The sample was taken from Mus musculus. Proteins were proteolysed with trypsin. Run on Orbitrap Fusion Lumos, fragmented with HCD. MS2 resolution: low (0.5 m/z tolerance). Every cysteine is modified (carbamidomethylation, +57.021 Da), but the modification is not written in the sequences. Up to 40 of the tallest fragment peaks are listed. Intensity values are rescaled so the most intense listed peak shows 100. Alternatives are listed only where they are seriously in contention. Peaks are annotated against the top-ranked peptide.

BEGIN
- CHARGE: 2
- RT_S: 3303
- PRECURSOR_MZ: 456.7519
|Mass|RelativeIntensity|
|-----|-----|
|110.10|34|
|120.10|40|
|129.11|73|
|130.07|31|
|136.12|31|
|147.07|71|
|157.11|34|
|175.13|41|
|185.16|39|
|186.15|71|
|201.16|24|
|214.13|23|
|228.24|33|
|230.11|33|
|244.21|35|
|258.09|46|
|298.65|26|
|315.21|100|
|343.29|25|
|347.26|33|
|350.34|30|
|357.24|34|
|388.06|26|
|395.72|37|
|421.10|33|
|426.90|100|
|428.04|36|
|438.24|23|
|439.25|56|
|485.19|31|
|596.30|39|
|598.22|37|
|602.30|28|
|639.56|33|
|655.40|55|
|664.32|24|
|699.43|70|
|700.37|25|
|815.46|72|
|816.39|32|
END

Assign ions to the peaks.
y1-H2O	129.11
y1	147.07
y2-NH3	201.16
a2	230.11
b2	258.09
y3	315.21
b3	357.24
b4	485.19
b5	598.22
y6	655.40
y7	815.46
y7 M+1	816.39

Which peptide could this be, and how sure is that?
PCVQLPAK
Confidence: 99%